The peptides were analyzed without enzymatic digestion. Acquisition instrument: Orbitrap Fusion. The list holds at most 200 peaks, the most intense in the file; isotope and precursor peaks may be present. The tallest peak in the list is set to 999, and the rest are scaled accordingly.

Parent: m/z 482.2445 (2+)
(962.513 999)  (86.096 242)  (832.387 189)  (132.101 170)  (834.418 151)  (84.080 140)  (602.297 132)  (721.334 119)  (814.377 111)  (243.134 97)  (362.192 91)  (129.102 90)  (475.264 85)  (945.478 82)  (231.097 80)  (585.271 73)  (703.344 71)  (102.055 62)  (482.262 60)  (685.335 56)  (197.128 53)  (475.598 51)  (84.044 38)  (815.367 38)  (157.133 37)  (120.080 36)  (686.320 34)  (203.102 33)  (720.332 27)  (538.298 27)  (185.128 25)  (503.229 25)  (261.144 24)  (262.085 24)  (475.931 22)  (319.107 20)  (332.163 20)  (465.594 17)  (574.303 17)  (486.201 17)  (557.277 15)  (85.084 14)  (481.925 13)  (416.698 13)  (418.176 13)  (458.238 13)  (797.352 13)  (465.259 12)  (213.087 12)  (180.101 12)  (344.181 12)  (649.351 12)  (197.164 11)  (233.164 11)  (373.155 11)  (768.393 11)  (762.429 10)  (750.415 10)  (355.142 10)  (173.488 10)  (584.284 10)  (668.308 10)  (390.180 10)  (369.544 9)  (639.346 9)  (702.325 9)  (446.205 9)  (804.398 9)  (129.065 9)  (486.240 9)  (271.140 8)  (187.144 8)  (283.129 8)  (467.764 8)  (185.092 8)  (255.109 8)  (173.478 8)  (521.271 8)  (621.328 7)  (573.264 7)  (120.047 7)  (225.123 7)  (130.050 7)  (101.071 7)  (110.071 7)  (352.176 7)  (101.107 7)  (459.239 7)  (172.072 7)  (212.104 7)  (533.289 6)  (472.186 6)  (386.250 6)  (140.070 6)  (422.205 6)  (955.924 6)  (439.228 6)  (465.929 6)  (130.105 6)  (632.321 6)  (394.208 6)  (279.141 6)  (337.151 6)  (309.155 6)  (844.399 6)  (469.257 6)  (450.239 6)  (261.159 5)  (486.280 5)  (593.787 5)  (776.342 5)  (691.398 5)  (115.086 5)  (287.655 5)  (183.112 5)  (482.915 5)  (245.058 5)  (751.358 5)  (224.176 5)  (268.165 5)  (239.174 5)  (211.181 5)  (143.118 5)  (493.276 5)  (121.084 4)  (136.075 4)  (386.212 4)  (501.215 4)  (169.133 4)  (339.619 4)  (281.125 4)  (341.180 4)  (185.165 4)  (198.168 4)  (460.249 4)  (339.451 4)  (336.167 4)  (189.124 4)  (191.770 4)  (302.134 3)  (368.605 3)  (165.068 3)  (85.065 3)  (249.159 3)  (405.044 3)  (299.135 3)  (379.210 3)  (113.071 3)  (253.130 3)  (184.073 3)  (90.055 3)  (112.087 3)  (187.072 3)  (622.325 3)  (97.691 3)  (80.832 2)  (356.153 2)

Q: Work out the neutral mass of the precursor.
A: 962.474 Da, i.e. (m/z − 1.00728) × 2.

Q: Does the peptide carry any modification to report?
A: Yes, it bears oxidation on M3.

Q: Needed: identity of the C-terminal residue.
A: Leucine or isoleucine, symbol L/I.

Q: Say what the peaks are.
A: y1 +I 132.101, y2 +E 261.144, y3 +T 362.192, y6 +NGV 632.321, b2 +AL 185.128, b3 +M[Oxidation] 332.163, b4 +N 446.205, b5 +G 503.229, b6 +V 602.297, b7 +T 703.344, b8 +E 832.387, y2-H2O 243.134, y3-H2O 344.181, b3-CH4SO 268.165, b5-CH4SO 439.228, b5-NH3 486.201, b6-CH4SO 538.298, b6-H2O 584.284, b6-NH3 585.271, b7-CH4SO 639.346, b7-H2O 685.335, b7-NH3 686.320, b8-CH4SO 768.393, b8-H2O 814.377, b8-NH3 815.367, a2 157.133, a6 574.303, internal-NGV 271.140, internal-M[Oxidation]NG 319.107, internal-M[Oxidation]NGV 418.176, immonium E-H2O 84.044, immonium L/I 86.096, immonium E 102.055

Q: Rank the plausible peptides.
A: ALM[Oxidation]NGVTEI, 90%; else QM[Oxidation]QVVTEL, 10%

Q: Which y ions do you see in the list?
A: y1, y2, y3 and y6.

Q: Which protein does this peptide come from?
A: 5'-3' DNA helicase ZGRF1 (ZGRF1, Q86YA3), residues 1895 to 1903.

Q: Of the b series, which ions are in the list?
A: b2, b3, b4, b5, b6, b7 and b8.